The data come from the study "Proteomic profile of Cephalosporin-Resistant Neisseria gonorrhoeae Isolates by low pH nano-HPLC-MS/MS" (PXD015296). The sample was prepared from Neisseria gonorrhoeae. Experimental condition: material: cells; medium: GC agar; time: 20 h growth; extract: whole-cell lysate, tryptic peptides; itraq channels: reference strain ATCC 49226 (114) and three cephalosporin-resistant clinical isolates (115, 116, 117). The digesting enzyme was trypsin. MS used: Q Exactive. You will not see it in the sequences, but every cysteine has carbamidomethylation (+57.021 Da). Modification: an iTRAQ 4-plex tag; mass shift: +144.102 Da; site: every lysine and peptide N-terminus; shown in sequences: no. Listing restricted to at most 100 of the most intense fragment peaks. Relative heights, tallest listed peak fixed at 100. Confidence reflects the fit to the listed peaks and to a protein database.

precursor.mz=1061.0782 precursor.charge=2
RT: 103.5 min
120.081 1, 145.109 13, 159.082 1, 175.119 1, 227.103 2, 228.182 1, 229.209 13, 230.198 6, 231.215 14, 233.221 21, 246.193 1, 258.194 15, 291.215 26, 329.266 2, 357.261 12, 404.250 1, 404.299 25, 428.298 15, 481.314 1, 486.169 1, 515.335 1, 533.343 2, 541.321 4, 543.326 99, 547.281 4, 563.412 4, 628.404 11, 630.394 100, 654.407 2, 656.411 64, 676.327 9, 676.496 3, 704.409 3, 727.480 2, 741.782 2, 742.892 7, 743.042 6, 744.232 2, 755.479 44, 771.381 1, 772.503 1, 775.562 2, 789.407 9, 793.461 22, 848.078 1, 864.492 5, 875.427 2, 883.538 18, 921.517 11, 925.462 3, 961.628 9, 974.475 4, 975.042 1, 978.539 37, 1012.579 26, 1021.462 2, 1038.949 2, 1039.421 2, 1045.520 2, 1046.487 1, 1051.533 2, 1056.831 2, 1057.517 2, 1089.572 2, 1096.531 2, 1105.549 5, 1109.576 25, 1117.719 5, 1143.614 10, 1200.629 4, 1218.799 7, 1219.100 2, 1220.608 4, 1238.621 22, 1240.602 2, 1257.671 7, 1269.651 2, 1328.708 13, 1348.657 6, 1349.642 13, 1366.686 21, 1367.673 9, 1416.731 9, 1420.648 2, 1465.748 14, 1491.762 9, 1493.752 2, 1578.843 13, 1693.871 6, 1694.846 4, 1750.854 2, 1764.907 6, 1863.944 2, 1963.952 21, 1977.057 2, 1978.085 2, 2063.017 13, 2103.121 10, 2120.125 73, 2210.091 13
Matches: {"LVADLVQEMGGAYPELK": "99%"}
Mods: only the fixed ones | Calculated monoisotopic mass: 2120.1431 Da | Error: -0.6 ppm | Bond coverage: 16 of 16 | Protein match: Alanine--tRNA ligase (alaS, Q5F7C4) | Residues: 333-349 | Residues the ladder does not order: none
Assigned peaks: cleaved tag (145.109), int(PE) (227.103), a(1) (230.198), b(1) (258.194), y(1) (291.215), a(2) (329.266), b(2) (357.261), y(2) (404.299), b(3) (428.298), y(3)-H2O (515.335), y(3) (533.343), b(4) (543.326), y(4) (630.394), b(5) (656.411), a(6) (727.480), b(6) (755.479), y(5) (793.461), y(6) (864.492), b(7) (883.538), y(7) (921.517), y(8) (978.539), b(8) (1012.579), y(9) (1109.576), b(9) (1143.614), y(10)-H2O (1220.608), y(10) (1238.621), b(11) (1257.671), b(12) (1328.708), y(11)-H2O (1348.657), y(11)-NH3 (1349.642), y(11) (1366.686), y(12) (1465.748), b(13) (1491.762), y(13) (1578.843), y(14) (1693.871), y(15) (1764.907)